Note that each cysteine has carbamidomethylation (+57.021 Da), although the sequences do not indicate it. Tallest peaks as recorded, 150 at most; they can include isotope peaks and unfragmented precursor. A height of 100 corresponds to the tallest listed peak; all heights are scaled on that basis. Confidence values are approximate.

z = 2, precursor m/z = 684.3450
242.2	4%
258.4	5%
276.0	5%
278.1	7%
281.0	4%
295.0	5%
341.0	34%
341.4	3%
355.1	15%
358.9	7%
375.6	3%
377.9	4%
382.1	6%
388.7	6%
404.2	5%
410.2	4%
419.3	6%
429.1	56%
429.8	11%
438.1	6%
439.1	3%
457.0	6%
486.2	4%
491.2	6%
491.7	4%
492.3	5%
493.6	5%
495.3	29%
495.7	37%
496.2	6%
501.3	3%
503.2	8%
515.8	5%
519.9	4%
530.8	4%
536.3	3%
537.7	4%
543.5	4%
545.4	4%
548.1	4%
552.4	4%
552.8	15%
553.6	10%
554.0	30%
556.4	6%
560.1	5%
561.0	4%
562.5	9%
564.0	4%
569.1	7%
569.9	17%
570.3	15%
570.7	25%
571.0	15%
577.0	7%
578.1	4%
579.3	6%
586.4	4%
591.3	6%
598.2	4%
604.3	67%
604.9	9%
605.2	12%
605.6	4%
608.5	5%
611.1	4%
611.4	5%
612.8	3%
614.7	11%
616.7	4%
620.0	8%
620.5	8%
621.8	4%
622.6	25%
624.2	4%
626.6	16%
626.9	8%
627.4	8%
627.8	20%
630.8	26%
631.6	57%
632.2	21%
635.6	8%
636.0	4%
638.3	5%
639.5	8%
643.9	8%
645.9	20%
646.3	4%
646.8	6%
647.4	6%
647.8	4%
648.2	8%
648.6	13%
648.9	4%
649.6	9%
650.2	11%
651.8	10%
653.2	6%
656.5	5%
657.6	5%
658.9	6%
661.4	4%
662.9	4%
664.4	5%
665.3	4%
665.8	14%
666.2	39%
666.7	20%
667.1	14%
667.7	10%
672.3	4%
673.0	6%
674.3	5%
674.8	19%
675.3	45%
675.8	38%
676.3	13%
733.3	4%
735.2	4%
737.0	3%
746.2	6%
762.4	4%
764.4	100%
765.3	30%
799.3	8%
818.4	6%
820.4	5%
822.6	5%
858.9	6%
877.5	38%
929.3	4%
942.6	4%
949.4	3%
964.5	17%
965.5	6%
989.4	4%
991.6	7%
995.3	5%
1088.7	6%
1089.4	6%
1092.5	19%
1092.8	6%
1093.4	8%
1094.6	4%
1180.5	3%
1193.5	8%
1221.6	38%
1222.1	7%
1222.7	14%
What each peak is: 764.4 [b6], 604.3 [y5], 675.3 [prec-H2O++], 1221.6 [b10], 877.5 [b7], 765.3 [b6 isotope], 1092.5 [b9], 964.5 [b8], 553.6 [y9++], 491.2 [y4], 419.3 [b3], 965.5 [b8 isotope], 820.4 [y7], 404.2 [y3], 586.4 [y5-H2O], 949.4 [y8]
ID: VYRETDLSQEK (prob. 0.99)
Molecular formula: C58H94N16O22 | Calculated mass: 1366.6729 Da | Error: +1.9 ppm | Share of listed intensity explained: 24% | Bond coverage: 8 of 10 | Measured neutral mass: 1366.675 Da | Stretches of unproven order: V1-Y2, T5-D6

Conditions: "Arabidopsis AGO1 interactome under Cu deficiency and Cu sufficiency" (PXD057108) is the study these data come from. The material is from Arabidopsis thaliana. Sample details: strain: Col-0; material: seedlings; time: 12 days growth; extract: Strep-Tactin affinity purification of TST-AGO1 complexes. The digest was prepared with trypsin. Acquisition: CID on Orbitrap Fusion. Fragments were measured at unit resolution, so match them within 0.5 m/z.